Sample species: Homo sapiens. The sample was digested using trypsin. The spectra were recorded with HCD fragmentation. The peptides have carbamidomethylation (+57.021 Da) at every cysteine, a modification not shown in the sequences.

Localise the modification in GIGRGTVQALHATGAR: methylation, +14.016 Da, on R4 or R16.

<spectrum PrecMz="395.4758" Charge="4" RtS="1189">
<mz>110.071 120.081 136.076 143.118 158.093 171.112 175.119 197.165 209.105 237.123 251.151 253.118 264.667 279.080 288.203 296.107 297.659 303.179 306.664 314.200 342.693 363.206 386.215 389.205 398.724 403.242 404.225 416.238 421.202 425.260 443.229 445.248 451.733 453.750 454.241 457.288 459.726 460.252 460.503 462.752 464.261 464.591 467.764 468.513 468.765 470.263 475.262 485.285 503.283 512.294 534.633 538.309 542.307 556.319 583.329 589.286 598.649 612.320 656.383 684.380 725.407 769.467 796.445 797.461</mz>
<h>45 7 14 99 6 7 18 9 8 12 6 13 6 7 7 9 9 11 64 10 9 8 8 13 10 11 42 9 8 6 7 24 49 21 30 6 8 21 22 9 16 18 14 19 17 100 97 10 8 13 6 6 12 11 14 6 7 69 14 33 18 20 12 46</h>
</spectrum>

R4 carries the modification: GIGR[Methyl]GTVQALHATGAR. The evidence from y(6)++ at 306.664, y(5) at 475.262 and y(6) at 612.320 fits R4 and not R16.

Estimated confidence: very strong, 99%
Annotation: y(14)+++ = 470.263; a(2) = 143.118; y(5) = 475.262; y(6) = 612.320; y(6)++ = 306.664; imm(H) = 110.071; y(4) = 404.225; y(9)-NH3++ = 454.241; b(14)+++ = 445.248; y(9)-H2O++ = 453.750; y(1) = 175.119; y(7) = 725.407; y(10)++ = 512.294; y(8) = 796.445; b(6) = 556.319; y(3) = 303.179; y(8)++ = 398.724; y(9)++ = 462.752; y(6)-H2O++ = 297.659; y(10)-H2O++ = 503.283; internal-HA = 209.105; y(7)++ = 363.206; y(4)-H2O = 386.215; b(2) = 171.112; internal-LH = 251.151; b(6)-H2O = 538.309; y(1)-NH3 = 158.093